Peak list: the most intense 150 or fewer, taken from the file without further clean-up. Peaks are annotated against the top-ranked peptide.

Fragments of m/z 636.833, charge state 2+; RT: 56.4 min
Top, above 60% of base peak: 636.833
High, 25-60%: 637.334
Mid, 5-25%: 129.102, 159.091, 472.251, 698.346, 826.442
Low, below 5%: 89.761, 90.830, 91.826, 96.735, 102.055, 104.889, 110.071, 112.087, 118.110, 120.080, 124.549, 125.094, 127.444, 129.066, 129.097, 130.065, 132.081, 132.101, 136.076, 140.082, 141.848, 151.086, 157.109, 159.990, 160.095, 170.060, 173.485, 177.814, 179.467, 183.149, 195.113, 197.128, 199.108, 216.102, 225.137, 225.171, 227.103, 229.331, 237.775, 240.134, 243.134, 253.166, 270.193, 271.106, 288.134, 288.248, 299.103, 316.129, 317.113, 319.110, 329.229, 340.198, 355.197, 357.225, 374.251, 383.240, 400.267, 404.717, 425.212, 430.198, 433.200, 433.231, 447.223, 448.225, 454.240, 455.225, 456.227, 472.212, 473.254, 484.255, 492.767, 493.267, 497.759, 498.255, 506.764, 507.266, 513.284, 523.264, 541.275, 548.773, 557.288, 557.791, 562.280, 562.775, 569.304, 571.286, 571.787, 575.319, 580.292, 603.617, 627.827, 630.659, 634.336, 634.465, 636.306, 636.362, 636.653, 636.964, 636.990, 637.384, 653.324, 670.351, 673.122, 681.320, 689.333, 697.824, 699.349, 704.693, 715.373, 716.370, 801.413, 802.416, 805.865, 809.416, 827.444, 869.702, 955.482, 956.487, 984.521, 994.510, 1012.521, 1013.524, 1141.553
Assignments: 636.83: precursor^2, 637.33: precursor^2 isotope, 472.25: b4, 826.44: b7, 698.35: b6, 159.09: imm. W, 455.23: b4-NH3, 571.29: b9^2, 473.25: b4 isotope, 506.76: b8^2, 243.13: y2-H2O, 801.41: y6, 316.13: internal WE, 827.44: b7 isotope, 670.35: a6, 497.76: b8-H2O^2, 699.35: b6 isotope, 571.79: b9^2 isotope, 1012.52: b8, 507.27: b8^2 isotope, 541.28: internal PEKW, 569.30: b5, 355.20: internal PEK, 447.22: y3, 809.42: b7-NH3, 357.23: b3, 498.26: b8-NH3^2, 984.52: a8, 802.42: y6 isotope, 227.10: internal PE, 575.32: y4, 627.83: precursor-H2O^2, 454.24: b4-H2O, 456.23: b4-NH3 isotope, 288.13: internal WE-CO, 160.10: imm. W isotope, 199.11: internal PE-CO, 253.17: b2-NH3, 340.20: b3-NH3, 1013.52: b8 isotope, 681.32: b6-NH3, 112.09: imm. R-NH3, 270.19: b2, 994.51: b8-H2O, 562.78: b9-NH3^2, 448.23: y3 isotope, 1141.55: b9, 562.28: b9-H2O^2, 329.23: a3, 404.72: b7-H2O^2, 102.06: imm. E, 132.10: y1
Likeliest peptide: RISDPEKWEI [99%]
Modified residues: none; Theoretical neutral mass: 1271.6510 Da; Intensity explained: 82%; Bond coverage: 8 of 9; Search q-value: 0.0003; From protein: ATP-dependent RNA helicase DHX8 (DHX8, Q14562); Residues: 393-402; Protein's organism: Homo sapiens; Measured neutral mass: 1271.651 Da

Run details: The sample originates from Homo sapiens. The sample: run type: fraction series; strain: SK-N-MC expressing HLA-A*02:01; material: cells; health: Ewing sarcoma; treatment: interferon gamma; dose: 100 IU/mL; time: 24 h; extract: HLA class I peptides (bb7.2 immunoprecipitation); fraction: 2. Proteolytic digestion was not part of the sample preparation. How were the spectra acquired? On Orbitrap Fusion, using HCD.